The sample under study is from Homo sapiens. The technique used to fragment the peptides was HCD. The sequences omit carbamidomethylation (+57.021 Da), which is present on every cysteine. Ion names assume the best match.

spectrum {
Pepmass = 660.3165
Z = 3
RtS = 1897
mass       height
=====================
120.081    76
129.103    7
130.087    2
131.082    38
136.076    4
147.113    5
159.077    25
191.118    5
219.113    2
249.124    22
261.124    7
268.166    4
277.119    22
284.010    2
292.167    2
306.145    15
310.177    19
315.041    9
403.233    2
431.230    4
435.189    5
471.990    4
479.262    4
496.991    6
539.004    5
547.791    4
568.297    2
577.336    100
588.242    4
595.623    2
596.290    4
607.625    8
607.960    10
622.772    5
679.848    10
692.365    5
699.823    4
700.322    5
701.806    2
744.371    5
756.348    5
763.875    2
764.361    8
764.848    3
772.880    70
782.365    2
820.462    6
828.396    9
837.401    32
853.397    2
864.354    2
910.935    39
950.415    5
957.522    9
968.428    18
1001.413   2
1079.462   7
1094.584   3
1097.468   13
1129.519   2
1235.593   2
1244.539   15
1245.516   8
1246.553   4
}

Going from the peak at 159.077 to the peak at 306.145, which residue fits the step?
Between the peaks lies a gap of 147.068, matching phenylalanine (F), for which the residue mass is 147.068.

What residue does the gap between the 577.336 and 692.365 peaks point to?
gap=115.029; residue=aspartate (D); residue mass=115.027

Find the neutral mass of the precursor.
1977.928 Da. Working: subtract the proton mass 1.00728 from the m/z, then multiply by 3.

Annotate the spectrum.
147.11 y1 +K, 310.18 y2 +Y, 577.34 y5 +PGI, 692.37 y6 +D, 820.46 y7 +K, 957.52 y8 +H, 479.26 y8++, 1094.58 y9 +H, 547.79 y9++, 679.85 y11++ +YT, 744.37 y12++ +E, 772.88 y13++ +G, 837.40 y14++ +E, 910.94 y15++ +F, 607.63 y15+++, 159.08 b2 +SA, 306.15 b3 +F, 435.19 b4 +E, 701.81 b12++, 129.10 y1-H2O, 130.09 y1-NH3, 292.17 y2-H2O, 763.88 y13-H2O++, 764.36 y13-NH3++, 828.40 y14-H2O++, 131.08 a2, 191.12 internal-AF-CO, 219.11 internal-AF, 249.12 internal-FE-CO, 268.17 internal-PGI, 277.12 internal-FE, 431.23 internal-PGIY, 120.08 immonium F, 136.08 immonium Y, 607.96 y15+++ 13C

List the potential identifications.
1. SAFEGEYTHHKDPGIYK [99%]